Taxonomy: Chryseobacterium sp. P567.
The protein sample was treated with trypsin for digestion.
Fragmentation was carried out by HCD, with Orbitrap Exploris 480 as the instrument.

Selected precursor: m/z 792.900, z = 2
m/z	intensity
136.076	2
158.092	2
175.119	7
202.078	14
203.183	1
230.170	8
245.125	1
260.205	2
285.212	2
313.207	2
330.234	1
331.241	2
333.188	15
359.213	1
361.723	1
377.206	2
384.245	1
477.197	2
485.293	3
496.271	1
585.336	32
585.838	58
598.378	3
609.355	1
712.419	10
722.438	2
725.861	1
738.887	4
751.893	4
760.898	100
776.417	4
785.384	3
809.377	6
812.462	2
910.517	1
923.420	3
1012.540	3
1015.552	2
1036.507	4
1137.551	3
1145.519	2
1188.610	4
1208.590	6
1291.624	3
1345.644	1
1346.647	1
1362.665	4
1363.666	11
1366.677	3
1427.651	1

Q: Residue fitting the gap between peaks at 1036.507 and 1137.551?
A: The step is 101.044; threonine (T) has residue mass 101.048 and matches it.

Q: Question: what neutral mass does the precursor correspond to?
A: That works out to 1583.785 Da: (m/z − 1.00728) × 2.

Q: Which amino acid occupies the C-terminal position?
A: R, that is, arginine.

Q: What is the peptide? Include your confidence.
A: (+229.16)-M(+15.99)ATLNPTYDASR 99%

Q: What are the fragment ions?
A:
mz,ion
175.119,y_1
333.188,y_3
809.377,y_7
923.420,y_8
1036.507,y_9
1137.551,y_10
1208.590,y_11
377.206,b_1
776.417,b_5
158.092,y_1-17
245.125,y_2-17
384.245,b_2-64
485.293,b_3-64
598.378,b_4-64
712.419,b_5-64
910.517,b_7-64
1188.610,b_9-64
760.898,p-64^2+
136.076,Y immonium
230.170,intact tag

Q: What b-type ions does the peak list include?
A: b1 and b5.